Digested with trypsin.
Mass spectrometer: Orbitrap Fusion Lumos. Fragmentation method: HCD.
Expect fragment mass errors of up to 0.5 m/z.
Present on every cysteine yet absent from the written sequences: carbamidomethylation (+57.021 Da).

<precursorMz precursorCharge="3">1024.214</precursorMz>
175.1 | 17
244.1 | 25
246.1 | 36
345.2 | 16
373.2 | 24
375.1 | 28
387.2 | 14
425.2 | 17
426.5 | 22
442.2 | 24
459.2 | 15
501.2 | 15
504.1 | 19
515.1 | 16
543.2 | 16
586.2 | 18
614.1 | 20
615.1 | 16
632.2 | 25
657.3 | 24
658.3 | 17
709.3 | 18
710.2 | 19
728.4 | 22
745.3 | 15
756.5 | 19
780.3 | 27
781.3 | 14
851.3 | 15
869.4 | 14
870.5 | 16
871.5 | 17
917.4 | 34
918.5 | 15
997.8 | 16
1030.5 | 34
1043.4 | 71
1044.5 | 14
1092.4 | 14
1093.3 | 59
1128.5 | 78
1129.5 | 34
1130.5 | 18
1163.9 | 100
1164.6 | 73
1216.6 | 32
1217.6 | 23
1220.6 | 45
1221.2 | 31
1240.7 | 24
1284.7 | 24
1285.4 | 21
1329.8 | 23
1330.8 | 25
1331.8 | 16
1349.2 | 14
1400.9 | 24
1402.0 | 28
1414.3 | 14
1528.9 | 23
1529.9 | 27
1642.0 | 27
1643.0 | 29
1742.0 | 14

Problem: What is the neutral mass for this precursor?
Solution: Take the m/z, subtract 1.00728, multiply what remains by 3, and you get 3069.620 Da.

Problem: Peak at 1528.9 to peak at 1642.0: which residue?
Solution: Here the gap is 113.1, a match for leucine or isoleucine (L/I) with its residue mass of 113.1.

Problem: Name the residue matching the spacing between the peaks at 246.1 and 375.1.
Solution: Observed 129.0, residue mass 129.0, matched to glutamate (E).

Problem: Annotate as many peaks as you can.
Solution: y1 = 175.1, b2 = 246.1, b3 = 375.1, y3 = 425.2, y8^2+ = 459.2, b4 = 504.1, b5-H2O = 614.1, b5 = 632.2, y6 = 709.3, b6 = 745.3, y7 = 780.3, y7 isotope = 781.3, b8-H2O = 869.4, b16^2+ or y16^2+ = 871.5, y8 = 917.4, y8 isotope = 918.5, y9 = 1030.5, y19^2+ = 1043.4, y21^2+ = 1128.5, y22^2+ = 1163.9, y11 = 1216.6, y11 isotope = 1217.6, y23^2+ = 1220.6, y24^2+ = 1284.7, y12 = 1329.8, y25^2+ = 1349.2, y13 = 1400.9, y14 = 1528.9, y15 = 1642.0, y15 isotope = 1643.0

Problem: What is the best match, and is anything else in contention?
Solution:
#1 MNEEQIAAVCLAVLQALSVLHAQGVIHR (very high, 99%)